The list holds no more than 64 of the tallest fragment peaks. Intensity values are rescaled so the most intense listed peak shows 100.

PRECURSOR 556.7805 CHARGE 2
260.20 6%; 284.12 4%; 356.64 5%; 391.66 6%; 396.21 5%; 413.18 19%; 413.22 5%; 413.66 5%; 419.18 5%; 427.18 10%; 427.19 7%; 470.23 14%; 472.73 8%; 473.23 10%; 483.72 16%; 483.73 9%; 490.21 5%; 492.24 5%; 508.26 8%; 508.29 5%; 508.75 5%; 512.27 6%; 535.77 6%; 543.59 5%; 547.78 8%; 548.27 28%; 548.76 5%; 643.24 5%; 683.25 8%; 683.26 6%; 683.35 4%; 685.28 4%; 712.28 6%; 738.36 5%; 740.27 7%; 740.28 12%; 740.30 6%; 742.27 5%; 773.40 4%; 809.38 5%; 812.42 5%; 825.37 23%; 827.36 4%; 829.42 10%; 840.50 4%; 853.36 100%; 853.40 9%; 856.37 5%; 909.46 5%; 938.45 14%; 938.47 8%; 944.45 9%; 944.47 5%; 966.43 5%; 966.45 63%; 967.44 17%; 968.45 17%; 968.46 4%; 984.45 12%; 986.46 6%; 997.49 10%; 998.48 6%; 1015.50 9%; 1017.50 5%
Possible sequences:
- PADRY[+79.9663]GLLK - very high
Mods: phosphorylation on Y5; Mass error: +3.4 ppm; Cleavages seen: 7 of 8; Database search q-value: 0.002; Taxon: Homo sapiens; Measured neutral mass: 1111.546 Da
Peak labels:
- 260.20: y2
- 829.42: y6
- 944.47: y7
- 472.73: y7++
- 1015.50: y8
- 508.26: y8++
- 284.12: b3
- 683.26: b5
- 740.28: b6
- 853.36: b7
- 427.18: b7++
- 966.45: b8
- 483.72: b8++
- 812.42: y6-NH3
- 997.49: y8-H2O
- 998.48: y8-NH3
- 712.28: a6
- 825.37: a7
- 938.45: a8
- 547.78: prec-H2O++
- 548.27: prec-NH3++

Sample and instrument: The material is from Homo sapiens. Sample details: strain: HEK293T; material: cell lysate; extract: TiO2 phosphopeptide enrichment. Peptides were produced with trypsin as the protease.